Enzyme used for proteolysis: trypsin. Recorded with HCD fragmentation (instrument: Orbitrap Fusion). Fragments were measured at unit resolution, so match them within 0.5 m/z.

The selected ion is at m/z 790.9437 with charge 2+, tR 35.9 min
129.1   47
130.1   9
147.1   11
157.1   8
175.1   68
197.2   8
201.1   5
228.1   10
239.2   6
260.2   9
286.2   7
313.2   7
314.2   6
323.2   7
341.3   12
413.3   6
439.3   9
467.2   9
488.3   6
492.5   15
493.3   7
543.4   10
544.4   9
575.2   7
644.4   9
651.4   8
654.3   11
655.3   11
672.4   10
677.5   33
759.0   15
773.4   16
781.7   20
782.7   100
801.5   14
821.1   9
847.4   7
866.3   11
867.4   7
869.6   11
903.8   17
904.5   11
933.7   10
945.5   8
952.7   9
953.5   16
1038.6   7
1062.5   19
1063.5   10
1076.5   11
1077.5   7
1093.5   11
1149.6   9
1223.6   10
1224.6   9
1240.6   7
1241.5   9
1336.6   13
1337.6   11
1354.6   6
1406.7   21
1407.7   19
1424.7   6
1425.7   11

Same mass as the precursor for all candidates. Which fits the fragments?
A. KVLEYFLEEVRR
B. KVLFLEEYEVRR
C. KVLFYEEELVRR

C, namely KVLFYEEELVRR. Count of matched b and y ions: 7 for A, 8 for B and 13 for C.

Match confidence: 99%
Assigned peaks: y1-H2O (157.1) | y1 (175.1) | b2 (228.1) | b3-H2O (323.2) | b3 (341.3) | y3-NH3 (413.3) | b4 (488.3) | y4 (543.4) | b5 (651.4) | y5-H2O (654.3) | y5 (672.4) | y10^2 (677.5) | parent-H2O^2 (781.7) | y6 (801.5) | b8 (1038.6) | y8-NH3 (1076.5) | y8-NH3+i (1077.5) | y8 (1093.5) | y9-NH3 (1223.6) | y9-NH3+i (1224.6) | y9 (1240.6) | y10-NH3 (1336.6) | y10-NH3+i (1337.6) | b11 (1406.7) | b11+i (1407.7)